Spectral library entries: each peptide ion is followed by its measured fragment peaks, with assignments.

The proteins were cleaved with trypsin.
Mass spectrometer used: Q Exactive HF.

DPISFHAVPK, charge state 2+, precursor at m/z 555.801
101.071 9
102.055 16
104.016 22
104.053 20
110.071 41 imm. H
120.081 30 imm. F
127.086 11
129.102 73 y1-H2O
130.086 23 y1-NH3
136.075 44
143.117 16
147.112 43 y1
157.133 13
165.102 84
169.133 8
174.057 8
175.118 45
178.052 56
183.149 29
185.091 49 a2
187.071 14
187.143 18
192.068 40
196.060 9
204.133 9
209.104 15
210.024 39
211.143 12
213.086 37 b2
217.136 10
224.040 74
226.036 31
226.154 31 y2-H2O
244.165 100 y2
247.108 9
284.160 23
303.212 10
308.166 15
312.153 35
326.171 12 b3
343.233 9 y3
356.170 11 internal FHA
372.168 15 internal SFH
443.202 54 internal SFHA
455.236 10 internal FHAV
498.282 12 y9++
514.275 13
527.329 46
542.270 51
551.328 9 y5
564.295 21
579.320 8
650.361 16
653.340 17 internal PISFHA
655.351 16
656.345 9
697.324 9 b6
698.388 11 y6
737.864 44
752.410 9
768.366 25 b7
785.428 44 y7
867.435 16 b8
898.507 19 y8
Estimated probability: 99%

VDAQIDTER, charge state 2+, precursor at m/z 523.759
101.071 7 imm. Q
102.055 35 imm. E
110.071 18
115.086 8
129.102 90
130.086 80
134.080 8
143.081 7
147.112 100
159.076 5
169.097 21
173.091 9
175.118 23 y1
185.128 5
187.071 7
187.107 22 a2
200.102 18
200.138 12
201.086 10
205.118 6
210.149 28
211.118 14
215.102 49 b2
240.133 25
246.156 6
257.125 15
258.144 55 a3
276.155 31
279.154 8
285.157 5
286.138 12 b3
303.167 8
343.170 9
344.168 6
347.189 26
358.158 8
405.208 38 y3
414.194 6 b4
444.220 8
472.214 37
477.227 5
514.278 10
520.235 40 y4
557.298 7
576.296 16
584.307 5
585.298 61
633.318 64 y5
656.333 7
670.386 46
675.360 15
681.362 6
698.381 71
741.425 38
743.419 5
744.351 14 y6-NH3
761.374 21 y6
769.418 81
797.390 7
832.414 44 y7
870.468 42
898.462 52
916.468 10
947.438 41 y8
Estimated probability: 99%

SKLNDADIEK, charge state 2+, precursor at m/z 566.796
106.032 3
110.071 3
111.026 4
115.021 15
123.340 2
129.102 100 y1-H2O
130.086 11 y1-NH3
142.032 5
143.016 4
147.113 14 y1
157.031 3
160.042 37
162.038 6
171.113 3
174.058 16
175.119 3
176.054 2
198.123 7 b2-H2O
210.676 7
210.702 6
216.134 20 b2
228.134 3
230.076 2
240.135 3
241.154 3
247.055 4
248.041 5
258.092 2
258.144 10 y2-H2O
265.067 72
267.063 28
270.180 6
276.156 7 y2
283.077 11
285.074 6
302.098 4 internal DAD
311.207 7 b3-H2O
329.216 10 b3
343.161 2 internal LND
389.239 9 y3
416.140 10 internal NDAD
504.267 3 y4
509.718 2
510.222 3
512.196 3
514.762 2 y9-NH3++
523.276 4 y9++
529.224 8
575.303 12 y5
642.311 3
658.260 2
690.320 10 y6
728.322 3
744.347 8 b7
761.341 4
804.371 22 y7
805.363 8
917.457 35 y8
921.377 5
Estimated probability: 99%

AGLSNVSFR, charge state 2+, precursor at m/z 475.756
101.071 6 a2
104.016 8
104.053 4
110.071 13
112.087 4 imm. R-NH3
115.087 4
116.071 8
120.080 20 imm. F
123.988 4
129.066 8 b2
129.102 22
130.086 7
134.993 6
136.075 15
141.066 5
143.117 14 internal GL-CO
147.112 11
157.133 4
158.092 12 y1-NH3
159.091 7
171.112 5 internal GL
171.148 7
173.128 7 internal LS-CO
175.118 46 y1
178.052 11
183.149 4
192.069 5
197.128 4
201.123 9 internal LS
202.082 7 internal SN
207.112 7
210.024 62
210.550 13
215.138 5
224.040 20
239.095 4
240.133 5 internal GLS-H2O
242.149 6 b3
251.029 4
251.104 6
252.134 4
258.146 5 internal GLS
295.102 5
305.160 4 y2-NH3
322.187 8 y2
352.192 11
377.193 5
386.952 4
392.190 6 y3-NH3
409.219 45 y3
440.207 5
457.217 8
458.213 4
491.240 9
508.286 22 y4
571.298 4
622.328 36 y5
691.345 4 y6-H2O
692.339 7 y6-NH3
705.361 4
709.359 100 y6
751.379 5
822.439 6 y7
879.460 10 y8
Estimated probability: 99%

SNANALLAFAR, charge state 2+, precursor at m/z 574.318
104.053 16
110.071 12
115.050 8
120.080 46 imm. F
127.087 14
129.102 33
130.086 8
136.075 26
141.102 36
147.112 12
155.081 100
157.060 14
158.092 11 y1-NH3
159.091 10
169.096 50
175.118 61 y1
176.106 7
183.148 8
185.055 12 b2-NH3
186.087 12
192.068 11
199.180 8
201.122 9
202.082 63 b2
210.016 11
221.127 8
224.040 9
233.128 12
246.154 7 y2
261.123 9
268.165 10
273.118 16 b3
286.118 12
325.113 9
370.133 12 b4-NH3
373.255 13
376.195 8 y3-NH3
393.224 13 y3
431.242 10
441.172 11 b5-NH3
458.196 9 b5
464.262 35 y4
474.277 13
488.281 9
509.233 14
577.345 71 y5
601.372 13
602.342 14
676.343 14
690.427 54 y6
699.395 9
731.377 8
761.466 36 y7
764.429 19
861.479 93
875.506 42 y8
880.432 40
946.545 36 y9
947.568 12
979.499 29
1049.546 19
1050.540 31
1051.524 11
1071.542 7
Estimated probability: 90%